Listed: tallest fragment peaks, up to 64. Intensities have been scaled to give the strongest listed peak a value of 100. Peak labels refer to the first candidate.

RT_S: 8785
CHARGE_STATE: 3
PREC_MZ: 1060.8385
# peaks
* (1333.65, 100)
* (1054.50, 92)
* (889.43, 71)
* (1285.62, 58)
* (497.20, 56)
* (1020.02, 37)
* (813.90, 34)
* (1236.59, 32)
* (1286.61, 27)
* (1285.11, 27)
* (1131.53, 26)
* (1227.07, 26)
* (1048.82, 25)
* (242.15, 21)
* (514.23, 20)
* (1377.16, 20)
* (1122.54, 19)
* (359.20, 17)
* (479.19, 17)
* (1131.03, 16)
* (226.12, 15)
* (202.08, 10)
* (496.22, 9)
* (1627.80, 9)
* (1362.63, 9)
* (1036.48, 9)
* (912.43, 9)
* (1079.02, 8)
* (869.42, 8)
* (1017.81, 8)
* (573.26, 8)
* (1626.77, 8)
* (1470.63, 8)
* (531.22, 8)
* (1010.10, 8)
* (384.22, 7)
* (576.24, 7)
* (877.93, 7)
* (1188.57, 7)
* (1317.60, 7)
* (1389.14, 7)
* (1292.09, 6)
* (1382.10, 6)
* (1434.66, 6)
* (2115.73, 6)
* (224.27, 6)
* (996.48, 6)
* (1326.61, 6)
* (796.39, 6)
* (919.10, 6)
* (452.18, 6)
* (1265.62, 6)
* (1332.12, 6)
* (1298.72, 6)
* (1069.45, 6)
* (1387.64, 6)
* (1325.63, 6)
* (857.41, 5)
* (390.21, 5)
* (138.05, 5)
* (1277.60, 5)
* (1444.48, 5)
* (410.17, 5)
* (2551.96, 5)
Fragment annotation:
359.20 → y3 +PSR
1626.77 → y16
813.90 → y16 2+
877.93 → y17 2+ +Q
1079.02 → y21 2+
1122.54 → y22 2+ +S
1236.59 → y24 2+ +PM
1285.11 → y25 2+ +P
1333.65 → y26 2+ +P
1377.16 → y27 2+ +S
1017.81 → y30 3+ +PSN
226.12 → b2 +QP
514.23 → b5 +SNS
869.42 → y17-NH3 2+
410.17 → b4-NH3
496.22 → b5-H2O
497.20 → b5-NH3
1317.60 → b26-NH3 2+
1054.50 → parent-H2O 3+
202.08 → int. SN
242.15 → int. IQ
1285.62 → y25 2+ 13C
Candidates, best first:
* QPSNSPPPMSSAMIQPHGAASSSQFQGLPSR at M+1 - 90%
Calculated monoisotopic mass: 3178.4924 Da
Share of listed intensity explained: 55%
From protein: Serine/threonine-protein kinase SIK3 (SIK3, Q9Y2K2)
Taxon: Homo sapiens

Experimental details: Sample: Homo sapiens. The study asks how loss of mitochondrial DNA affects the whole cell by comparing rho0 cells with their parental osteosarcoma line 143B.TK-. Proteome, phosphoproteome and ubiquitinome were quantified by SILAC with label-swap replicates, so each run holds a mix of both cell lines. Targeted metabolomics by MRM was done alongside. Sample details: material: cells; strain: 143B.TK- and its rho0 derivative (mixed); method: SILAC labelling, Q Exactive; silac mix: rho0 cells versus parental 143B.TK- cells. Peptides were produced with trypsin as the protease. Fragmented using HCD.